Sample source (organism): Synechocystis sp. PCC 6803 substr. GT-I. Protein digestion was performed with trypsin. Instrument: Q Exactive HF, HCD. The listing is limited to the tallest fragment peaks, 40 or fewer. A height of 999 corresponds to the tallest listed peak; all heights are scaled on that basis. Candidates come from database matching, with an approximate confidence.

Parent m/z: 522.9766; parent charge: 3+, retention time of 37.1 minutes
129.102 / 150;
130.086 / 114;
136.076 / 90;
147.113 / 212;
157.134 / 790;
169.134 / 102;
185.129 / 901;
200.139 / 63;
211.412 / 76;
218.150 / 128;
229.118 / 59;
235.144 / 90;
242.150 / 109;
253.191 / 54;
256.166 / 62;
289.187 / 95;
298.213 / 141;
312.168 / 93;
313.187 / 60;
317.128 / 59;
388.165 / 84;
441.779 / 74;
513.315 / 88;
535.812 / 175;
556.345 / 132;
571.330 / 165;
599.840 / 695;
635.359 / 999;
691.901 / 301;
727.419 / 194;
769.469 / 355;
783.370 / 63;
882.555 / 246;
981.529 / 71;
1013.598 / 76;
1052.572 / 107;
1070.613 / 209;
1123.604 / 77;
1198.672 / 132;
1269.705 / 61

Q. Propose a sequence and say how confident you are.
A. IAIAGAGMIGRPGIAAK - 99%

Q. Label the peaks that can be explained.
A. 147.113 (y1), 218.150 (y2), 289.187 (y3), 556.345 (y6), 769.469 (y8), 882.555 (y9), 441.779 (y9++), 1013.598 (y10), 1070.613 (y11), 535.812 (y11++), 571.330 (y12++), 1198.672 (y13), 599.840 (y13++), 1269.705 (y14), 635.359 (y14++), 691.901 (y15++), 727.419 (y16++), 185.129 (b2), 298.213 (b3), 129.102 (y1-H2O), 130.086 (y1-NH3), 200.139 (y2-H2O), 157.134 (a2), 242.150 (internal IAG), 256.166 (internal AIA), 313.187 (internal AIAG), 317.128 (internal GAGM)